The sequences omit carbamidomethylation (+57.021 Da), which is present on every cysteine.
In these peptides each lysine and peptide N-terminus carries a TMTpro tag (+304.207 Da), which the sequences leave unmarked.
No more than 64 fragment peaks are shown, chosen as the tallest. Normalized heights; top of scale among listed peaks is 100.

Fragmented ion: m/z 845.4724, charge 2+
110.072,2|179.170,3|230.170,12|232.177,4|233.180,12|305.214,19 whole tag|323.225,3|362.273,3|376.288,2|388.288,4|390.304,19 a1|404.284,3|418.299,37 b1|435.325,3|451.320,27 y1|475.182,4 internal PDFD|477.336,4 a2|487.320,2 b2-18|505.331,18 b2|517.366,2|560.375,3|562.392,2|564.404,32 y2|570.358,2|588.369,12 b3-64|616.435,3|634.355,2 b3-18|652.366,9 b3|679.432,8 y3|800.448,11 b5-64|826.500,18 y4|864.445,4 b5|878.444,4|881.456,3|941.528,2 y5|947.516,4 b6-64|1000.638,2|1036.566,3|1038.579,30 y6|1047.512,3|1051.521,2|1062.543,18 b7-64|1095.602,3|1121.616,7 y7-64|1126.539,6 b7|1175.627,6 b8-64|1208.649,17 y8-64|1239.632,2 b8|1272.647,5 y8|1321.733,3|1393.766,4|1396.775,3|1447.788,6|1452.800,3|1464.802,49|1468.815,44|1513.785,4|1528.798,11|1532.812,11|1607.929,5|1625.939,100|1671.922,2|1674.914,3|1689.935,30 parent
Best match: ISM(+15.99)PDFDLK
Match confidence: 0.99
Monoisotopic mass: 1688.9304 Da; Precursor mass error: -0.1 ppm; Protein: LOW QUALITY PROTEIN: neuroblast differentiation-associated protein AHNAK-like (LOC103063636, A0A9F5N5L0); Protein's organism: Python bivittatus; Measured neutral mass: 1688.930 Da

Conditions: The material is from Python bivittatus. Conditions of this sample: material: heart ventricle tissue; mixed: pooled feeding timepoints (TMT multiplex). Proteolytic enzyme: trypsin. The spectra were recorded on Q Exactive HF-X. The software merged each recognised isotope cluster into one peak at charge 1.